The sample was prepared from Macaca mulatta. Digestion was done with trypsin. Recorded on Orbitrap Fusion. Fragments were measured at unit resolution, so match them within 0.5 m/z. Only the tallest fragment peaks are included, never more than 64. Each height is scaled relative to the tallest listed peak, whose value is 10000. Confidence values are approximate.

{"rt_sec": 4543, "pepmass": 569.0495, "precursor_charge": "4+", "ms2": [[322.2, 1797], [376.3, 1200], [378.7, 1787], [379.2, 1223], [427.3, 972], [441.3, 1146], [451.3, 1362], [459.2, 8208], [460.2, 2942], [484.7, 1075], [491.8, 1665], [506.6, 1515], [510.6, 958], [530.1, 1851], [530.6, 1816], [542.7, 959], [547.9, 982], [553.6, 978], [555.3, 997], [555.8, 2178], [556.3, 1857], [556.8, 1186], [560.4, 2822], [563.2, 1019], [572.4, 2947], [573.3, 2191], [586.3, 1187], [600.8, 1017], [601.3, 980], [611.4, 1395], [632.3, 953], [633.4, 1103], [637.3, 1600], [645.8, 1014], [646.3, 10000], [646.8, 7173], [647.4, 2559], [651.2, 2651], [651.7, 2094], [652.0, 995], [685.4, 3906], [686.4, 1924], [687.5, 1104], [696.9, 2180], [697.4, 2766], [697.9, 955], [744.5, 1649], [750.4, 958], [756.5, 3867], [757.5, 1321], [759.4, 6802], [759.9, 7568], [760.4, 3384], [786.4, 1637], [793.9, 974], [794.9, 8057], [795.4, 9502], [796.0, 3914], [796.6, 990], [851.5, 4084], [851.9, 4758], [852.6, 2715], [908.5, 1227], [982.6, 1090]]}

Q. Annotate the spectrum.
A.
- 322.2: y2
- 459.2: y3
- 572.4: y4
- 685.4: y5
- 756.5: y6
- 982.6: y8
- 491.8: y8++
- 696.9: y11++
- 793.9: y13++
- 376.3: b1
- 586.3: b3
- 744.5: b5
- 646.3: b9++
- 759.4: b11++
- 794.9: b12++
- 851.5: b13++
- 441.3: y3-H2O or b6++
- 460.2: y3 iso1
- 686.4: y5 iso1
- 757.5: y6 iso1

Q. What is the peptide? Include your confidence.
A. [TMTpro]-APLTGHSC[Carbamidomethyl]YPEALLHFR
Match confidence: 0.99